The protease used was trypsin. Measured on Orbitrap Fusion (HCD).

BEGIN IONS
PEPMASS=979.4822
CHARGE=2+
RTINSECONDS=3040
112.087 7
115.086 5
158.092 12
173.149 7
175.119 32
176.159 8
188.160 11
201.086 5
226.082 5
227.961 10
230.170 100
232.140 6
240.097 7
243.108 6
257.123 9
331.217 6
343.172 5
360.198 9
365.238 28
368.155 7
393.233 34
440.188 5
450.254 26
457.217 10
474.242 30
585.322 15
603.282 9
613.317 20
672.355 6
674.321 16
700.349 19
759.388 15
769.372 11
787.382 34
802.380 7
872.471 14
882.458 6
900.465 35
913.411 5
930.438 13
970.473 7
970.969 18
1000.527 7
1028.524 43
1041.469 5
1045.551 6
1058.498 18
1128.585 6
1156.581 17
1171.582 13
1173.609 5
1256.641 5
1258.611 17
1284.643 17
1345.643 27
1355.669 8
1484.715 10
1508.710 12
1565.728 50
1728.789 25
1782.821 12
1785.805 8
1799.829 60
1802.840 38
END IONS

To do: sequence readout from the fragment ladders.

The precursor m/z of 979.4822 at charge 2+ translates to a neutral mass of 1956.950 Da.

y ladder (C-terminus first), start = water + proton (19.018):
y1 175.119: +156.101 = R
y2 232.140: +57.021 = G
y3 360.198: +128.058 = Q
y4 474.242: +114.044 = N
y5 603.282: +129.040 = E
y6 674.321: +71.039 = A
y7 802.380: +128.059 = Q
y8 930.438: +128.058 = Q
y9 1058.498: +128.060 = Q
y10 1171.582: +113.084 = L/I
y11 1258.611: +87.029 = S
y12 1345.643: +87.032 = S
y13 1508.710: +163.067 = Y
y14 1565.728: +57.018 = G
What remains between the final y ion and the whole peptide (MH+)? 392.23 = Y with the terminal +229.16

b ladder from the N-terminus, baseline proton = 1.007:
b1 393.233: +392.226 = Y with the terminal +229.16
b2 450.254: +57.021 = G
b3 613.317: +163.063 = Y
b4 700.349: +87.032 = S
b5 787.382: +87.033 = S
b6 900.465: +113.083 = L/I
b7 1028.524: +128.059 = Q
b8 1156.581: +128.057 = Q
b9 1284.643: +128.062 = Q
b10 1355.669: +71.026 = A
b11 1484.715: +129.046 = E

We match the spectrum to (+229.16)-YGYSSLQQQAENQGR, calculated mass 1956.949 Da. These steps cannot tell L from I.

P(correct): 0.99
Identified fragments: 112.09 Imm-R-NH3 | 158.09 y1-NH3 | 175.12 y1 | 201.09 int AE | 230.17 whole tag | 232.14 y2 | 243.11 int NQ | 257.12 int QQ | 343.17 y3-NH3 | 360.20 y3 | 365.24 a1 | 393.23 b1 | 450.25 b2 | 457.22 y4-NH3 | 474.24 y4 | 585.32 a3 | 603.28 y5 | 613.32 b3 | 672.36 a4 | 674.32 y6 | 700.35 b4 | 759.39 a5 | 769.37 b5-H2O | 787.38 b5 | 802.38 y7 | 872.47 a6 | 882.46 b6-H2O | 900.47 b6 | 913.41 y8-NH3 | 930.44 y8 | 970.47 parent-H2O++ | 970.97 parent-NH3++ | 1000.53 a7 | 1028.52 b7 | 1041.47 y9-NH3 | 1058.50 y9 | 1128.59 a8 | 1156.58 b8 | 1171.58 y10 | 1256.64 a9 | 1258.61 y11 | 1284.64 b9 | 1345.64 y12 | 1355.67 b10 | 1484.72 b11 | 1508.71 y13 | 1565.73 y14